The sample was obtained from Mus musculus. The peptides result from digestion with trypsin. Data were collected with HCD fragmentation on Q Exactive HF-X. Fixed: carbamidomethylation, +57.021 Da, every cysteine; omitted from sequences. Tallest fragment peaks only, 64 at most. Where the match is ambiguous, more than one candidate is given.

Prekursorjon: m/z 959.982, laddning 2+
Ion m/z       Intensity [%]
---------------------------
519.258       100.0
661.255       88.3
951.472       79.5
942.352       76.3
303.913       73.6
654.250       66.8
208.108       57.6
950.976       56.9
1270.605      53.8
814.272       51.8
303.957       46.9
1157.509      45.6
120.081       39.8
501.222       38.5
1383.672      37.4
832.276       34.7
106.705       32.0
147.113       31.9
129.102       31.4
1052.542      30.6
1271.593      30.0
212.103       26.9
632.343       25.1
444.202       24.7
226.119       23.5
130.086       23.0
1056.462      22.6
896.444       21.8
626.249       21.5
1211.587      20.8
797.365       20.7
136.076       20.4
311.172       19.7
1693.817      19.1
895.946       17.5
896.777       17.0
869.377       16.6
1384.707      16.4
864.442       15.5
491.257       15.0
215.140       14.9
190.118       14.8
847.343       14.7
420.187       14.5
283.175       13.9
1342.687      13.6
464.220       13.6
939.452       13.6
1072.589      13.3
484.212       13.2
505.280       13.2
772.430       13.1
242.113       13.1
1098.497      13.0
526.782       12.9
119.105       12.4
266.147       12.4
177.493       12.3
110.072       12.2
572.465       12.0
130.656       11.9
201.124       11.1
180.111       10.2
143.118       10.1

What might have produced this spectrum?
QPPNVILTCVFWDMAK
Match probability: 0.99

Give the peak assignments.
y1 +K 147.113, y4 +DMA 464.220, y6 +FW 797.365, y7 +V 896.444, y8 +C 1056.462, y9 +T 1157.509, y10 +L 1270.605, y11 +I 1383.672, y14 +PNV 1693.817, y15²⁺ +P 895.946, b2 +QP 226.119, y1-H2O 129.102, y1-NH3 130.086, y2-NH3 201.124, b2-H2O 208.108, b4-NH3 420.187, b5-NH3 519.258, b6-NH3 632.343, parent-H2O²⁺ 950.976, parent-NH3²⁺ 951.472, internal PNV 311.172, imm(F) 120.081

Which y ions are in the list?
y1, y4, y6, y7, y8, y9, y10, y11, y14 and y15.

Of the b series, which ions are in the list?
b2.

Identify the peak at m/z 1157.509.
Assignment for m/z 1157.509: y9, i.e. the last 9 residues (TCVFWDMAK), charge 1+.